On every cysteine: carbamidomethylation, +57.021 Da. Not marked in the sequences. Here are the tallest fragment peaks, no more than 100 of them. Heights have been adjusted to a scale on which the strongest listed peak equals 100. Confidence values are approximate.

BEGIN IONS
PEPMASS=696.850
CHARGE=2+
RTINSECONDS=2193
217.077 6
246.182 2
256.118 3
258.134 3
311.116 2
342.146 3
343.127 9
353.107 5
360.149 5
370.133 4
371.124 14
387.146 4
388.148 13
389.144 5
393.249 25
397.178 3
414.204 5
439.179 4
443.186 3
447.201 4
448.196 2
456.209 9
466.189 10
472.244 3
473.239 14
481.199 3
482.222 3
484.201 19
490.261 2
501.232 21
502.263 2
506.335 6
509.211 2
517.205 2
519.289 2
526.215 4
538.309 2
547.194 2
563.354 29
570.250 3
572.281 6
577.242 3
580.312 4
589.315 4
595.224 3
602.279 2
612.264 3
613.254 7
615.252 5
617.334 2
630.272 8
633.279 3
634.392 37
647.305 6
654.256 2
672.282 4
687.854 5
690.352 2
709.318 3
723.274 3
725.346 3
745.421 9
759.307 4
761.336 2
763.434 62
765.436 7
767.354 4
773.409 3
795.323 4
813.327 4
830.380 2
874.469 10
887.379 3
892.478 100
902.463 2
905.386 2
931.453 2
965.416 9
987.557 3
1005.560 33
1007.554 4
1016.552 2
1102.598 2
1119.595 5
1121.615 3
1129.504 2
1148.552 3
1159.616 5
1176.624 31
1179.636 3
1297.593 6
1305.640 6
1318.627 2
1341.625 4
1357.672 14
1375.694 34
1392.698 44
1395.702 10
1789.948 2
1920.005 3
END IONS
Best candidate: SEGNLEEAGLFVK
Assignment confidence: very strong
Other contenders: nothing close
Chemical formula: C61H97N15O22
Theoretical neutral mass: 1391.6933 Da
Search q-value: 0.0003
Taxon: Flavobacterium johnsoniae
Measured neutral mass: 1391.685 Da
Order taken from the database: S1-E2, V12-K13
Peaks accounted for:
  246.182 y_2
  393.249 y_3
  506.335 y_4
  563.354 y_5
  634.392 y_6
  763.434 y_7
  892.478 y_8
  1005.560 y_9
  1119.595 y_10
  1176.624 y_11
  388.148 b_4
  501.232 b_5
  630.272 b_6
  759.307 b_7
  887.379 b_9
  745.421 y_7-H2O
  874.469 y_8-H2O
  987.557 y_9-H2O
  370.133 b_4-H2O
  371.124 b_4-NH3
  484.201 b_5-NH3
  612.264 b_6-H2O
  813.327 b_8-NH3
  1129.504 b_11-H2O
  360.149 a_4
  602.279 a_6
  687.854 parent-H2O²⁺
  1392.698 parent

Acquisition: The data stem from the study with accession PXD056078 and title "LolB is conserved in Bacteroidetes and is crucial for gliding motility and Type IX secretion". The specimen is from Flavobacterium johnsoniae. Digestion: trypsin. MS/MS acquired on timsTOF Pro.